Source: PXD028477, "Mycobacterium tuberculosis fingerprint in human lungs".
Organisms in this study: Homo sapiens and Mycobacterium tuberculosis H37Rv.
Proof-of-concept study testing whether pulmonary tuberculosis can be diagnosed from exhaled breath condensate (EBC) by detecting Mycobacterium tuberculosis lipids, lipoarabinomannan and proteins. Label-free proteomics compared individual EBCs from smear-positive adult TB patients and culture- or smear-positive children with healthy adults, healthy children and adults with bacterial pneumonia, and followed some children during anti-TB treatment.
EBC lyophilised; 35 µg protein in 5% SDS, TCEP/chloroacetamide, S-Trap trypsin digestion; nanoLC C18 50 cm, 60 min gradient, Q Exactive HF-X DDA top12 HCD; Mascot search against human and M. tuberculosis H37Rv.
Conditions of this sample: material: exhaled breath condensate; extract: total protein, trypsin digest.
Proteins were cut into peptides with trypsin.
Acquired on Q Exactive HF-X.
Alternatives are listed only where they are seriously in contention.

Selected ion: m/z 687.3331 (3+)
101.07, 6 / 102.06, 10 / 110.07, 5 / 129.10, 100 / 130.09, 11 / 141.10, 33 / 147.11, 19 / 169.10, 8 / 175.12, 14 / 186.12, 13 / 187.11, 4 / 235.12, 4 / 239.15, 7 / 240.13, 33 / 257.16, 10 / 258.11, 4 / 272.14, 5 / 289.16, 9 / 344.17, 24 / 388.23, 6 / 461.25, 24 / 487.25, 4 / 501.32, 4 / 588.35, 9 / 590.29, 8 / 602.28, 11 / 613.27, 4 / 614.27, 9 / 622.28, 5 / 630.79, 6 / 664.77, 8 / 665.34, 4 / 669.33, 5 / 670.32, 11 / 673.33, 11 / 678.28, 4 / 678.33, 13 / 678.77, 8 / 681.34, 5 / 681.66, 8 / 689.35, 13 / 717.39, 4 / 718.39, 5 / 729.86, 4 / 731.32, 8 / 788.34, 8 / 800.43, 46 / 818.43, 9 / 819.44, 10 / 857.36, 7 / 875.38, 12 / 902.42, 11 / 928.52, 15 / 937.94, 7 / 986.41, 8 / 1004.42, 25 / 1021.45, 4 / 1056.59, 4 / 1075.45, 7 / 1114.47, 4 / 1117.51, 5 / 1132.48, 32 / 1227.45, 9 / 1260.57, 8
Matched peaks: 175.12 is y1 +R; 289.16 is y2 +N; 461.25 is y4 +AT; 590.29 is y5 +E; 344.17 is y6^2 +P; 800.43 is y7 +I; 928.52 is y8 +K; 1056.59 is y9 +Q; 665.34 is y12^2 +GSE; 729.86 is y13^2 +E; 902.42 is y16^2 +TED; 937.94 is y17^2 +A; 257.16 is b2 +K[Carbamidomethyl]A; 487.25 is b4 +TE; 602.28 is b5 +D; 731.32 is b6 +E; 788.34 is b7 +G; 875.38 is b8 +S; 1004.42 is b9 +E; 1132.48 is b10 +Q; 1260.57 is b11 +K; 630.79 is b11^2; 272.14 is y2-NH3; 669.33 is y6-H2O; 670.32 is y6-NH3; 239.15 is b2-H2O; 240.13 is b2-NH3; 857.36 is b8-H2O; 986.41 is b9-H2O; 1114.47 is b10-H2O; 622.28 is b11-NH3^2; 678.33 is b12-H2O^2; 681.34 is precursor-H2O^3; 681.66 is precursor-NH3^3; 258.11 is internal EQ; 101.07 is imm Q; 102.06 is imm E
Rank 1: K[Carbamidomethyl]ATEDEGSEQKIPEATNR, uncertain; [Carbamidomethyl]-KATEDEGSEQKIPEATNR, uncertain
Protein match: Antithrombin-III (SERPINC1, P01008)
Taxon: Homo sapiens